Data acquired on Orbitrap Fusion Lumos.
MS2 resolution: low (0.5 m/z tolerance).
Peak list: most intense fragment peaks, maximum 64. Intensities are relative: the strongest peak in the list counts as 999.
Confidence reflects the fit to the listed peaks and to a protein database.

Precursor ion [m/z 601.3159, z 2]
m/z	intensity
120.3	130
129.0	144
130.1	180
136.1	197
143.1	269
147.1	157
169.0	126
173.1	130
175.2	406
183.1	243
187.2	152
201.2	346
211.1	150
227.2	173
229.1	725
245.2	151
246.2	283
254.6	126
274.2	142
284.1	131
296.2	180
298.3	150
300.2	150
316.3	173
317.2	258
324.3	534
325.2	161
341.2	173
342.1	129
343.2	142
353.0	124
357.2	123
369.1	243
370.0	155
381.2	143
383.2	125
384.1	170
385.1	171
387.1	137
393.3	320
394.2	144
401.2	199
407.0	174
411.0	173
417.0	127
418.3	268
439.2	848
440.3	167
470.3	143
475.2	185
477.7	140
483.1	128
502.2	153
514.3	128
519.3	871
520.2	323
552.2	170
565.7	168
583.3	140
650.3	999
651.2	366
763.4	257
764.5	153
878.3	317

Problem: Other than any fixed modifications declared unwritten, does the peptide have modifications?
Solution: Yes (ammonia loss on the N-terminus).

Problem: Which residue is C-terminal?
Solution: Arginine (R)

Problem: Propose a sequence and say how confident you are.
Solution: {"[-17.0265]-QVLDLMTTAAR": "99%"}

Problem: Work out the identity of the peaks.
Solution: y1 = 175.2, y2 = 246.2, y3 = 317.2, y4 = 418.3, y5 = 519.3, y6 = 650.3, y7 = 763.4, y8 = 878.3, b2 = 211.1, b3 = 324.3, b4 = 439.2, b5 = 552.2, y2-NH3 = 229.1, y4-NH3 = 401.2, y5-NH3 = 502.2, a2 = 183.1, a3 = 296.2, b4 13C = 440.3, y5 13C = 520.2, y6 13C = 651.2, y7 13C = 764.5

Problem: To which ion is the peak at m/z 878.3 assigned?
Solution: Ion: y8. m/z: 878.3. Corresponds to the last 8 residues (DLMTTAAR), charge 1+.

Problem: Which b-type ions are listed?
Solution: b2, b3, b4 and b5.

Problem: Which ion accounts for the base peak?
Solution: m/z 650.3 represents y6, namely the last 6 residues (MTTAAR), charge 1+.

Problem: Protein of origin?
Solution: Membrane-associated guanylate kinase, WW and PDZ domain-containing protein 3 (Magi3, Q9EQJ9), residues 791 to 801.